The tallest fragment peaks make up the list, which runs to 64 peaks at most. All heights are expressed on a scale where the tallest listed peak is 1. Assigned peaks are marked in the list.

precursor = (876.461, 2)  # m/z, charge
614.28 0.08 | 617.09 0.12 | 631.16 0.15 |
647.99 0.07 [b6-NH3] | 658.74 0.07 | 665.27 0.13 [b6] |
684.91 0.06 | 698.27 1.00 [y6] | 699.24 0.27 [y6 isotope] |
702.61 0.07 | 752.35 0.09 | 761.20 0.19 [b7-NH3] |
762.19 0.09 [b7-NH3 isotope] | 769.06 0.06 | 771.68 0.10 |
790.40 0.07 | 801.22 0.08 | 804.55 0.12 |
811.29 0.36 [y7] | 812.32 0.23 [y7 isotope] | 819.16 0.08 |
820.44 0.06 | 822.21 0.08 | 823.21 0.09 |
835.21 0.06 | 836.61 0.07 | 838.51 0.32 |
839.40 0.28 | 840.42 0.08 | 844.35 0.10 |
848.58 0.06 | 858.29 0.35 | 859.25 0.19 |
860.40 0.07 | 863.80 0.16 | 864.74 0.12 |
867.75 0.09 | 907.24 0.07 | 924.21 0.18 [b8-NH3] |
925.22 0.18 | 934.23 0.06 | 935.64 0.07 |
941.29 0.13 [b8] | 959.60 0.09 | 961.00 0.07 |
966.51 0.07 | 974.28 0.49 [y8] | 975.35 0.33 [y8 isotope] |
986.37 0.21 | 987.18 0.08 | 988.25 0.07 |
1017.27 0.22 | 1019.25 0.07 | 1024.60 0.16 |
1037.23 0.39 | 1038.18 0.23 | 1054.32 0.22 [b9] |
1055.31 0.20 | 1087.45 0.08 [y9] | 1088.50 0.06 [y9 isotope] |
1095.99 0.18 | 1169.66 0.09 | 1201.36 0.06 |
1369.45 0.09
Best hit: AFFANNLYLPQQTPK, 90%
Modified residues: none; Chemical formula: C83H122N20O22; Theoretical neutral mass: 1750.9043 Da; Intensity explained: 39%; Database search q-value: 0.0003

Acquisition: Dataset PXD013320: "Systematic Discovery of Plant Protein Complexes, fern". organism=Ceratopteris richardii. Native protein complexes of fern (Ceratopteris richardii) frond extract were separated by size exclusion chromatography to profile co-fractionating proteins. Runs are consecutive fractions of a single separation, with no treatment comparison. Conditions of this sample: run type: fraction series; material: frond extract; extract: native extract, size exclusion chromatography. Cleavage enzyme: trypsin. Data acquired on Orbitrap Fusion. Fragment masses are of low resolution, good to about 0.5 m/z.